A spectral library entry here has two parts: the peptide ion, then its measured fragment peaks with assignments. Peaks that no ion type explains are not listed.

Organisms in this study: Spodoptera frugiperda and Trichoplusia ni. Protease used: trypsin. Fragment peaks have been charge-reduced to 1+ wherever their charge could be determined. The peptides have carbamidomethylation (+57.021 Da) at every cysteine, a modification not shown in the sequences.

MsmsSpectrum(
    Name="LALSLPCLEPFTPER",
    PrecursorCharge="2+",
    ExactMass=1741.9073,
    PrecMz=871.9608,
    mz=[120.081, 157.134, 173.129, 175.119, 183.149, 185.129, 201.123, 211.144, 215.139, 230.096, 243.134, 254.150, 258.090, 272.161, 296.197, 298.212, 314.207, 357.250, 367.234, 371.174, 384.188, 385.245, 401.215, 500.217, 729.358, 746.383, 875.423, 988.511, 1245.593, 1358.676, 1445.708],
    ab=[3, 7, 3, 11, 3, 18, 8, 3, 8, 3, 9, 9, 9, 5, 18, 5, 8, 2, 29, 5, 3, 12, 7, 7, 2, 33, 8, 8, 100, 5, 8],
    ion=["immonium F", "a2", "internal LS-CO", "y1", "internal LP-CO", "b2", "internal LS", "internal LP", "internal LE-CO", "internal PC-CO", "internal LE", "internal ALS-H2O", "internal PC", "internal ALS", "internal LSL-H2O", "b3", "internal LSL", "a4", "b4-H2O", "internal LPC", "y3-NH3", "b4", "y3", "internal PCLE", "y6-NH3", "y6", "y7", "y8", "y10", "y11", "y12"]
)
Match confidence: near certain

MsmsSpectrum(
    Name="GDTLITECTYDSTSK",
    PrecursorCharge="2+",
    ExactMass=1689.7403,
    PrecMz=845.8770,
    mz=[129.102, 130.086, 133.043, 136.076, 147.113, 173.056, 187.144, 197.128, 199.180, 203.102, 215.139, 216.134, 217.082, 227.176, 231.097, 234.145, 246.108, 256.093, 262.085, 274.103, 335.192, 359.192, 369.177, 373.117, 387.187, 391.127, 404.214, 422.225, 472.279, 482.262, 500.273, 537.251, 540.175, 700.315, 801.362, 944.360, 961.392, 1072.422, 1090.435, 1173.471, 1191.482, 1304.567],
    ab=[17, 6, 6, 6, 10, 7, 21, 7, 9, 4, 22, 4, 5, 6, 6, 14, 5, 59, 5, 100, 10, 23, 50, 4, 36, 5, 4, 37, 5, 4, 4, 23, 10, 16, 18, 4, 26, 4, 22, 7, 80, 29],
    ion=["y1-H2O", "y1-NH3", "immonium C(cam)", "immonium Y", "y1", "b2", "internal TL-CO", "internal TL-H2O", "internal LI-CO", "internal TE-CO", "internal TL", "y2-H2O", "internal DT", "internal LI", "internal TE", "y2", "a3", "b3-H2O", "internal CT", "b3", "y3", "a4", "b4-H2O", "internal TEC-H2O", "b4", "internal TEC", "y4-H2O", "y4", "a5", "b5-H2O", "b5", "y5", "internal CTYD", "y6", "y7", "y8-NH3", "y8", "y9-H2O", "y9", "y10-H2O", "y10", "y11"]
)
Match confidence: near certain

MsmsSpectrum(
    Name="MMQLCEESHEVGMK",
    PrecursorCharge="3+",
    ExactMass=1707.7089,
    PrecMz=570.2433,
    mz=[110.072, 129.103, 130.087, 133.043, 147.113, 235.094, 335.174, 391.145, 434.245, 563.286, 700.344, 787.375, 916.419, 1045.463, 1205.491, 1318.576, 1429.615],
    ab=[83, 95, 70, 64, 97, 100, 54, 18, 44, 29, 37, 50, 36, 46, 73, 20, 37],
    ion=["immonium H", "y1-H2O", "y1-NH3", "immonium C(cam)", "y1", "a2", "y3", "b3", "y4", "y5", "y6", "y7", "y8", "y9", "y10", "y11", "y12-NH3"]
)
Match confidence: near certain

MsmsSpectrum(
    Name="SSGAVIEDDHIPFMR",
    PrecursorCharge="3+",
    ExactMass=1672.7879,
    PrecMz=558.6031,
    mz=[110.072, 120.081, 129.066, 147.076, 157.061, 175.072, 175.119, 185.165, 213.160, 214.082, 215.139, 216.098, 228.135, 232.093, 243.133, 245.128, 253.092, 275.134, 303.130, 368.120, 497.161, 533.253, 550.281, 663.365, 800.424, 915.451, 1030.471, 1141.509, 1159.519, 1272.604],
    ab=[21, 26, 22, 35, 11, 19, 26, 14, 7, 25, 22, 10, 16, 15, 9, 6, 8, 8, 9, 6, 5, 8, 100, 15, 25, 11, 11, 8, 29, 26],
    ion=["immonium H", "immonium F", "internal GA", "a2", "b2-H2O", "b2", "y1", "internal VI-CO", "internal VI", "b3-H2O", "internal IE-CO", "internal SGA", "internal GAV", "b3", "internal IE", "internal PF", "internal DH", "a4", "b4", "internal DDH", "internal EDDH", "y4-NH3", "y4", "y5", "y6", "y7", "y8", "y9-H2O", "y9", "y10"]
)
Match confidence: near certain